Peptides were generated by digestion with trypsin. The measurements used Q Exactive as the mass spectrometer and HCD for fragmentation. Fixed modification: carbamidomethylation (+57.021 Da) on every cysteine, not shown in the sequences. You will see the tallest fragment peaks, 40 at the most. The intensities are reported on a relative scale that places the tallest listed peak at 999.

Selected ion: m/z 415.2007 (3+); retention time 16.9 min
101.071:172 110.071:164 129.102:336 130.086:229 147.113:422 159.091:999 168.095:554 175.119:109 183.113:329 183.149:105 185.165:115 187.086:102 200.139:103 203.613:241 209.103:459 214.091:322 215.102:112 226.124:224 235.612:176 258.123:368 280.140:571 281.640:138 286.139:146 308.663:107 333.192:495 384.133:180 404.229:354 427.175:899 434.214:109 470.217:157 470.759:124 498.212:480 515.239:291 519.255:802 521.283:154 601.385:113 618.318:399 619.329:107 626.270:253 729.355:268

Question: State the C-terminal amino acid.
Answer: That is lysine (K).

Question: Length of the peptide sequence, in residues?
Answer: It has 11 residues.

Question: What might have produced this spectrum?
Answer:
1. AHAM(ox)AQVDAWK, 0.99

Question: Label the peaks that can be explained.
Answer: {"Q immonium": 101.071, "H immonium": 110.071, "y1-H2O": 129.102, "y1-NH3": 130.086, "y1": 147.113, "W immonium": 159.091, "b2": 209.103, "b4++": 214.091, "VD internal": 215.102, "AW internal": 258.123, "b3": 280.140, "VDA internal": 286.139, "y2": 333.192, "y3": 404.229, "b4": 427.175, "b5-CH4SO": 434.214, "a5": 470.217, "b5": 498.212, "y4": 519.255, "y5": 618.318, "b6": 626.270, "y6-NH3": 729.355}

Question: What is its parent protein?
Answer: Acyl-coenzyme A thioesterase 1 (ACOT1, Q86TX2), residues 390 to 400; it is shared, with other genes numbering 1.

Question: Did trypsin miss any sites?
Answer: None.

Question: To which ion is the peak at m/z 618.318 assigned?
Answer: m/z 618.318 is assigned as y5, that is, the last 5 residues (VDAWK), charge 1+.

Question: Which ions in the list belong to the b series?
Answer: b2, b3, b4, b5 and b6.